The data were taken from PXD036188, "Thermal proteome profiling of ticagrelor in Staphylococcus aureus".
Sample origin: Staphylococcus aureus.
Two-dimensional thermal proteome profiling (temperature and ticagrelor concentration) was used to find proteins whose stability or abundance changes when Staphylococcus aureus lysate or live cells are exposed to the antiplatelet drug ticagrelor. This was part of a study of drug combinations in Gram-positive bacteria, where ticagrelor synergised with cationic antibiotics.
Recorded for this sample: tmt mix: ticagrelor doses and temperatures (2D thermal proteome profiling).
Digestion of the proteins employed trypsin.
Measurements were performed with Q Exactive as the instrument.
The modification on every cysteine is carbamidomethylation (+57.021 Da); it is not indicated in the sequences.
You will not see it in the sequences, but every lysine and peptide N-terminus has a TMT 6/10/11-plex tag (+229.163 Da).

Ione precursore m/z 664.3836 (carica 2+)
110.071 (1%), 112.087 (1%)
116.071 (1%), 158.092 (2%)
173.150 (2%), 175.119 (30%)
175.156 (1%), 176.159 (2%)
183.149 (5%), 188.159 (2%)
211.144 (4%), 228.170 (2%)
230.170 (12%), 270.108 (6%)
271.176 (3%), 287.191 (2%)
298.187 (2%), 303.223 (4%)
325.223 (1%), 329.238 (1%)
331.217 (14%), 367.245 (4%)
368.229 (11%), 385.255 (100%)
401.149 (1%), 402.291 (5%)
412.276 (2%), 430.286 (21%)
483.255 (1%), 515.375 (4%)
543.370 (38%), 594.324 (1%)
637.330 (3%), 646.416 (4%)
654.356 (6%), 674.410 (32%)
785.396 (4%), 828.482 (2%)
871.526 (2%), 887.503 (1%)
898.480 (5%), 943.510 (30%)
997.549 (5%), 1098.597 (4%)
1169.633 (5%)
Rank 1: TVLMPGDPLR, 99%
Mods: only the fixed ones
Share of listed intensity explained: 92%
Marked peaks:
110.071 (1%) (none), 112.087 (1%) (R-NH3 immonium)
116.071 (1%) (none), 158.092 (2%) (y1-NH3)
173.150 (2%) (none), 175.119 (30%) (y1)
175.156 (1%) (none), 176.159 (2%) (none)
183.149 (5%) (int PL-CO), 188.159 (2%) (none)
211.144 (4%) (int PL), 228.170 (2%) (none)
230.170 (12%) (intact tag), 270.108 (6%) (int PGD)
271.176 (3%) (y2-NH3), 287.191 (2%) (none)
298.187 (2%) (none), 303.223 (4%) (a1)
325.223 (1%) (none), 329.238 (1%) (none)
331.217 (14%) (b1), 367.245 (4%) (y3-H2O)
368.229 (11%) (y3-NH3), 385.255 (100%) (y3)
401.149 (1%) (int MPGD), 402.291 (5%) (a2)
412.276 (2%) (b2-H2O), 430.286 (21%) (b2)
483.255 (1%) (y4-NH3), 515.375 (4%) (a3)
543.370 (38%) (b3), 594.324 (1%) (none)
637.330 (3%) (y6-NH3), 646.416 (4%) (a4)
654.356 (6%) (y6), 674.410 (32%) (b4)
785.396 (4%) (y7), 828.482 (2%) (b6)
871.526 (2%) (none), 887.503 (1%) (none)
898.480 (5%) (y8), 943.510 (30%) (b7)
997.549 (5%) (y9), 1098.597 (4%) (none)
1169.633 (5%) (none)